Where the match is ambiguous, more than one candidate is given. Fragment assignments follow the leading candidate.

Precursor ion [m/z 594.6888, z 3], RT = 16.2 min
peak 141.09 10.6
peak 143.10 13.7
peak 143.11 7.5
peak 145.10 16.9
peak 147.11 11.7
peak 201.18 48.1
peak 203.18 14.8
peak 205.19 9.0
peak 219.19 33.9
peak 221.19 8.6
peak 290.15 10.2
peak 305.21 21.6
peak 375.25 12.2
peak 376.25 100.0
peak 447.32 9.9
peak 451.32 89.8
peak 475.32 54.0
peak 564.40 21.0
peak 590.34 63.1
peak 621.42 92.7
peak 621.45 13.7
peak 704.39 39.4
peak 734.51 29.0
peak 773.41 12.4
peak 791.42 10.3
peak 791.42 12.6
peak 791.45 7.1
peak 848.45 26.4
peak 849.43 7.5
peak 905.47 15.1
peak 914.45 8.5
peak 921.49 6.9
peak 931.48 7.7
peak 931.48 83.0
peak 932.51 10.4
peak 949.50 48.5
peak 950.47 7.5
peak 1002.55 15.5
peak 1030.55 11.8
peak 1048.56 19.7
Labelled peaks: 451.32 = y1 +K(+304.21), 564.40 = y2 +I, 621.42 = y3 +G, 734.51 = y4 +I, 376.25 = b1 +(+304.21)-A, 475.32 = b2 +V, 590.34 = b3 +D, 704.39 = b4 +N, 791.42 = b5 +S, 848.45 = b6 +G, 949.50 = b7 +T, 1048.56 = b8 +V, 773.41 = b5-18, 931.48 = b7-18, 1030.55 = b8-18, 447.32 = a2, 921.49 = a7, 305.21 = intact tag
Peptide: (+304.21)-AVDNSGTVIGIK(+304.21) (prob. 99%)
Precursor error: -3.5 ppm | Intensity explained: 64% | Bond coverage: 11 of 11 | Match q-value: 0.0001

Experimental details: The specimen is from Arachis hypogaea. Experimental condition: run type: fraction series; material: shell; extract: high-pH reversed-phase peptide fraction; itraq channels: mixed treatment conditions. The protease used was trypsin. Run on TripleTOF 5600.